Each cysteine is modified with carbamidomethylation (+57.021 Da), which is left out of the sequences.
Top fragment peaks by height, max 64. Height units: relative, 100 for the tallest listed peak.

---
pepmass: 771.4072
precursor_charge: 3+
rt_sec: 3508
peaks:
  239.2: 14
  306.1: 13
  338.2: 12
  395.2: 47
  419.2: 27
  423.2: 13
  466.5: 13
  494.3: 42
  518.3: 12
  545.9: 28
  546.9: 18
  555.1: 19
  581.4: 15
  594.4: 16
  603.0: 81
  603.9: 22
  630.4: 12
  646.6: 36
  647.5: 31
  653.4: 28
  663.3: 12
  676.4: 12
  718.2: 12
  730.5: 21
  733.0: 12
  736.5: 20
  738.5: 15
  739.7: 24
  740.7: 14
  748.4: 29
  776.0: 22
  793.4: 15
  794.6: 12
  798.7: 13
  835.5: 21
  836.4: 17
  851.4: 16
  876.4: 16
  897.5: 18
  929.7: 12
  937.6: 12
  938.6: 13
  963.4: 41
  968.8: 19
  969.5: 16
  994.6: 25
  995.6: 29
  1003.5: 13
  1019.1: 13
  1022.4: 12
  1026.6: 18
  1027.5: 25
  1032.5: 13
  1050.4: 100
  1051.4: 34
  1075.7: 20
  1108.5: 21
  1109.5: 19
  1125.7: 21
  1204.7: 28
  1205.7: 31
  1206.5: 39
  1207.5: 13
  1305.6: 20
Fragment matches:
mz,ion
603.0,y12++
630.4,y6
646.6,y13++
663.3,b6
730.5,y14-H2O++
739.7,y14++
793.4,y7
835.5,b8
897.5,b17-H2O++
937.6,y9
994.6,y10
1003.5,b9-H2O
1027.5,b20++
1108.5,b10
1204.7,y12
1205.7,b11
Likeliest peptide: QHNIAVTAWSPLGSGYEAGILK
Conf.: 90%
PTMs: none | Formula: C105H162N28O31 | Calculated mass: 2311.1961 Da | Explained intensity: 28% | Backbone bonds with an ion: 10 of 21 | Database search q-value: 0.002 | Protein match: 9,11-endoperoxide prostaglandin H2 reductase (TCDM_00490, V5BBS9) | Protein positions: 180-201 | Protein's organism: Trypanosoma cruzi | Precursor neutral mass: 2311.200 Da | Residues whose order the peaks leave open: Q1-V6, T7-A8, S14-G15, E17-I20, L21-K22

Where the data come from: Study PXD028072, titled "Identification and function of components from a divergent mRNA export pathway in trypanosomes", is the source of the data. Taxonomy: Trypanosoma cruzi Dm28c. Recorded for this sample: strain: Dm28c; genotype: wild type. Enzyme used for proteolysis: trypsin. Run on LTQ Orbitrap XL ETD. Fragment m/z values are accurate only to about 0.5.